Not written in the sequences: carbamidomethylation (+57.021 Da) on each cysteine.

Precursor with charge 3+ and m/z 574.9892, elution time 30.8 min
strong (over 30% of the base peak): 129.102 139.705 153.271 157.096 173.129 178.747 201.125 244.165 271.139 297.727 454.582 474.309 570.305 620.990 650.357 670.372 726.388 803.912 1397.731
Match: VGNLTVVGKEHDSVLR [strong, 90%]
Modified residues: none
Formula: C74H127N23O24
Theoretical neutral mass: 1721.9424 Da
Error: +1.9 ppm
Backbone bonds with an ion: 6 of 15
Taxon: Rattus norvegicus
Residues the ladder does not order: V1-G2, T5-V6, V7-E10, H11-D12, S13-R16
Peak labels: 474.31: y4, 726.39: y6, 570.31: y10++, 670.37: y12++, 157.10: b2, 271.14: b3, 129.10: a2, 173.13: internal-TV-CO, 201.13: internal-TV

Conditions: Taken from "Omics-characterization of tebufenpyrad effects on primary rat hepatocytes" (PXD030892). Biological source: Rattus norvegicus. Sample details: treatment: vehicle (DMSO); dose: 0 µM (1% DMSO); time: 24 h. The proteins had been digested by trypsin. Instrument: Q Exactive.